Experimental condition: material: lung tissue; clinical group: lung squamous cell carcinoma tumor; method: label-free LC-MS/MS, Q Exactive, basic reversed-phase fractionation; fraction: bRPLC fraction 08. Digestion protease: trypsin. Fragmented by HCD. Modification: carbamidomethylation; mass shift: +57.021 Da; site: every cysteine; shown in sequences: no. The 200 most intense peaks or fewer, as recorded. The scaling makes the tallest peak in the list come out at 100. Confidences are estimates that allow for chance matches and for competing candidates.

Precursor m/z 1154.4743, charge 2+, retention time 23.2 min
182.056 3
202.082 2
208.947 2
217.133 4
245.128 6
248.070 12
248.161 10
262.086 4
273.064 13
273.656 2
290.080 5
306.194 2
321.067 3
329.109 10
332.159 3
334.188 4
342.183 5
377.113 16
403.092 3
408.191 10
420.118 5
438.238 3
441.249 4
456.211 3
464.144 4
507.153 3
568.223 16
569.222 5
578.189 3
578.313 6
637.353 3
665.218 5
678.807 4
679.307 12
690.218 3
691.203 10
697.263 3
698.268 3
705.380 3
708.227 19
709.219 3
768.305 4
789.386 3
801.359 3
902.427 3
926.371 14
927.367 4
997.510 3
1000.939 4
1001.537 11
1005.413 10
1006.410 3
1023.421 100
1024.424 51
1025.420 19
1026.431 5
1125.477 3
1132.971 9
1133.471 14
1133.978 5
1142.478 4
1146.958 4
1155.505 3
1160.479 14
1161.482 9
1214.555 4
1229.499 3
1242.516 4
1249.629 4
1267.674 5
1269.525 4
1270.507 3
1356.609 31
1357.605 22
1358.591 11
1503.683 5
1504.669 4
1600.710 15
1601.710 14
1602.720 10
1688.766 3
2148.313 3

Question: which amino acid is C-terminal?
K = lysine.

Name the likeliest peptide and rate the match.
[Carbamyl]-SCESNSPFPVHPGTAECCTK (0.99)

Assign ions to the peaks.
202.082 → internal SN
217.133 → internal PF-CO
245.128 → internal PF
248.161 → y(2)
262.086 → internal CT
273.064 → b(2)-H2O
290.080 → internal CE
321.067 → internal CC
332.159 → internal SPF
334.188 → internal PVH
342.183 → internal PFP
377.113 → internal CES
408.191 → y(3)
420.118 → b(3)
441.249 → internal PFPV
456.211 → internal PGTAE
507.153 → b(4)
568.223 → y(4)
569.222 → y(4) isotope
578.313 → internal PFPVH
678.807 → y(12)++
690.218 → b(6)-H2O
691.203 → b(6)-NH3
697.263 → y(5)
698.268 → y(5) isotope
708.227 → b(6)
768.305 → y(6)
926.371 → y(8)
927.367 → y(8) isotope
1000.939 → y(18)-NH3++
1005.413 → y(9)-H2O
1006.410 → y(9)-H2O isotope
1023.421 → y(9)
1024.424 → y(9) isotope
1025.420 → y(9) 2nd isotope
1026.431 → y(9) 3rd isotope
1142.478 → y(10)-H2O
1160.479 → y(10)
1161.482 → y(10) isotope
1242.516 → y(11)-NH3
1356.609 → y(12)
1357.605 → y(12) isotope
1503.683 → y(13)
1600.710 → y(14)
1601.710 → y(14) isotope
1602.720 → y(14) 2nd isotope

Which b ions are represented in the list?
b3, b4 and b6.

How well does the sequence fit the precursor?
Theoretical m/z = 1154.4750, thus error = -0.6 ppm.